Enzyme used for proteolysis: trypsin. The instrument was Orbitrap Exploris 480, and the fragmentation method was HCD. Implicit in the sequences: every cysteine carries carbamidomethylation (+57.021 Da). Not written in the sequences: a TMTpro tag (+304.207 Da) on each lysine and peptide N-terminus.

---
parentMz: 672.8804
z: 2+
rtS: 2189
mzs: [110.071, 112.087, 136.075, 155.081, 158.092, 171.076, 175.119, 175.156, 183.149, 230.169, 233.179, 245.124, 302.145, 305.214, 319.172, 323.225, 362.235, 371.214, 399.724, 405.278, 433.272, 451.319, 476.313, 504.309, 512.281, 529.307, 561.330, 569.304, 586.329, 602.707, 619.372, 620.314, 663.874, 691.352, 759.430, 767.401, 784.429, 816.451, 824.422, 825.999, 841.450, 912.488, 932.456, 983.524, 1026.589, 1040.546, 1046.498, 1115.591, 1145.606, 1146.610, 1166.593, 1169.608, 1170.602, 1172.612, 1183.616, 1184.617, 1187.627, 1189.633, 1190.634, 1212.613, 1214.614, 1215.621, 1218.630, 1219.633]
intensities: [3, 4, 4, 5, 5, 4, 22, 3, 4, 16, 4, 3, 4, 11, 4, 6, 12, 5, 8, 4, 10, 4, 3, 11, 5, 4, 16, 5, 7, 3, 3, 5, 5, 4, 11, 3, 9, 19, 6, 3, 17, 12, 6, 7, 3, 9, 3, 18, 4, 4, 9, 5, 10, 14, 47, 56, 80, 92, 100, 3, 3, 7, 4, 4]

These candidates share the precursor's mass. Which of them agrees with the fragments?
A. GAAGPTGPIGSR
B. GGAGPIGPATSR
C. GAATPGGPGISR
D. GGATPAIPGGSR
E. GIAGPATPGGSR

The answer is A, GAAGPTGPIGSR.

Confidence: firm, 99%
Ions assigned:
- y1, 175.119
- y3, 319.172
- y5, 529.307
- y6, 586.329
- y8, 784.429
- y9, 841.450
- y10, 912.488
- y11, 983.524
- b1, 362.235
- b2, 433.272
- b3, 504.309
- b4, 561.330
- b6, 759.430
- b7, 816.451
- b9, 1026.589
- y1-NH3, 158.092
- y2-NH3, 245.124
- y3-NH3, 302.145
- y5-NH3, 512.281
- y6-NH3, 569.304
- y8-NH3, 767.401
- y9-NH3, 824.422
- a2, 405.278
- a3, 476.313
- prec-H2O++, 663.874
- immonium R-NH3, 112.087
- whole tag, 305.214